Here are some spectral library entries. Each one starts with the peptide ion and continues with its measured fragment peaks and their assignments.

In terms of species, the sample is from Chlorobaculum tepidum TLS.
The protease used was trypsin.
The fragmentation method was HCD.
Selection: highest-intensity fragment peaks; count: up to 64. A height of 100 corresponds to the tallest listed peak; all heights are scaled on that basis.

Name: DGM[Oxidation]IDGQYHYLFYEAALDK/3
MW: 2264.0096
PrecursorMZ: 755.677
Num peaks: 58
183.076 9
185.071 24
186.121 8
197.128 18
197.165 12
199.180 15
201.124 12
210.087 22
221.055 11
224.176 12
229.117 12
232.140 49
232.164 10
236.442 11
253.386 11
256.093 14 b3-CH4SO
262.140 42 y2
296.196 17
301.130 13
302.081 19 b3-H2O
320.091 43 b3
324.230 12
339.201 13
357.213 22 y3-H2O
375.225 15 y3
389.250 10
430.019 12
435.150 12
442.303 16
495.292 13
517.299 23 y5
523.080 11
529.276 16
685.345 20 y11 2+
723.344 15
737.412 12
809.404 13 y7
832.348 17 b8-CH4SO
853.105 11
853.387 14
870.410 36
877.381 24
916.929 21 y15 2+
941.447 100
956.474 12 y8
965.240 12
973.473 13 y16 2+
1040.516 66
1070.557 25
1095.997 12
1137.544 16
1148.604 21
1149.612 24
1153.604 40
1232.614 25 y10
1268.625 50
1369.680 16 y11
1381.698 32
How sure: firm, 99%

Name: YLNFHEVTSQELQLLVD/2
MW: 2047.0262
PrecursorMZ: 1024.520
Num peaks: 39
185.165 34 int(LV-CO)
185.174 14
194.374 15
197.128 21
199.180 17 int(LL-CO)
213.160 26 int(LV)
216.098 17 int(SQ)
225.123 20
227.175 27 int(LL)
233.114 25 y2
242.150 61 int(LQ)
249.159 36 a2
258.108 29 int(QE)
277.155 24 b2
290.085 23
301.950 19
345.141 24 int(SQE)
355.234 33 int(LQL)
423.700 18
438.113 17
610.289 23 b10 2+
670.615 16
670.764 18
670.940 21
674.812 56 b11 2+
675.318 71 b5
739.848 16
784.893 22
804.367 86 b6
903.435 96 b7
986.474 22 b8-H2O
1004.482 63 b8
1091.511 22 b9
1201.561 29 b10-H2O
1331.607 26
1348.614 100 b11
1461.702 45 b12
1589.756 29 b13
1870.647 19
How sure: firm, 99%

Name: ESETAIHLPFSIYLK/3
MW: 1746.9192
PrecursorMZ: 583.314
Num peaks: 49
181.060 8
184.940 6
185.092 8
185.128 7 int(AI)
187.144 6
189.087 8 a2
199.071 27 b2-H2O
201.122 8 int(SI)
213.086 7
223.155 19 int(IH-CO)
243.133 14
245.129 9 int(PF)
251.150 31 int(IH)
260.196 17 y2
322.187 24 int(AIH)
328.115 8 b3-H2O
360.481 6
361.074 6
364.234 11 int(IHL)
411.151 13
416.635 7
423.232 12 int(TAIH)
423.259 18 y3
470.196 7
482.187 13
495.059 8
534.268 11
559.324 21 y9 2+
568.740 7
596.809 8
608.309 16 int(PFSIY)
615.866 10 y10 2+
623.374 18 y5
670.645 8
750.347 12 b7-H2O
752.395 9
770.448 11 y6
787.874 9
860.675 7
863.424 11 b8-H2O
867.496 100 y7
868.350 12
923.542 9
980.582 30 y8
1001.669 11
1001.803 9
1182.411 8
1446.577 9
1502.713 9
How sure: firm, 99%